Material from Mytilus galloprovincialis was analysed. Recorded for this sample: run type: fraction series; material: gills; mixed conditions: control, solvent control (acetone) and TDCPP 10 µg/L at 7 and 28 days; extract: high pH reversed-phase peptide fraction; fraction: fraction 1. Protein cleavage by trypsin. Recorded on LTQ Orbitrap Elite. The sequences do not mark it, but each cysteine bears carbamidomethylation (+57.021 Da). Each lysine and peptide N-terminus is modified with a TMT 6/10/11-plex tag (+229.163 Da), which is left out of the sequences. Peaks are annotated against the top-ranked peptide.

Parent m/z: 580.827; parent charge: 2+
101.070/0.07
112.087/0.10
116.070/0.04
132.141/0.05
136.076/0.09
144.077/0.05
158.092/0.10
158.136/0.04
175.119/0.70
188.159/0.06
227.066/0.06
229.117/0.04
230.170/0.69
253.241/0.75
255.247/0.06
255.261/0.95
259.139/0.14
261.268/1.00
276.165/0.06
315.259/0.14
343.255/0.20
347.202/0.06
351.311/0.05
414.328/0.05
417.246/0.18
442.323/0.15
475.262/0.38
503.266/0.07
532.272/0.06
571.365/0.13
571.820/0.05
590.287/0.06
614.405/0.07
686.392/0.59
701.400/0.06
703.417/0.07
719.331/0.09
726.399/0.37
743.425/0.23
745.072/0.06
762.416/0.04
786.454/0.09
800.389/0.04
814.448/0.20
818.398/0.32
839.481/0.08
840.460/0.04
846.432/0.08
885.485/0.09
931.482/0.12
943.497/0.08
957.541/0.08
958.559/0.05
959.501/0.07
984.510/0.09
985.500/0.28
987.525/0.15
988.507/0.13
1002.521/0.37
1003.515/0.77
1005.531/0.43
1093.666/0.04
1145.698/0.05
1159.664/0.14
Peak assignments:
  175.119 y1
  276.165 y2
  347.202 y3
  475.262 y4
  590.287 y5
  719.331 y6
  818.398 y7
  343.255 b1
  442.323 b2
  571.365 b3
  686.392 b4
  814.448 b5
  885.485 b6
  158.092 y1-NH3
  259.139 y2-NH3
  800.389 y7-H2O
  315.259 a1
  414.328 a2
  786.454 a5
  571.820 parent-H2O++
  101.070 imm(Q)
  112.087 imm(R-NH3)
  230.170 cleaved tag
Potential peptides:
1. IVEDQATR | very strong
Mods: only the fixed ones | Formula: C46[13C]4H86N13[15N]O17 | Theoretical neutral mass: 1159.6400 Da | Measured neutral mass: 1159.639 Da | Order not shown by the fragments: none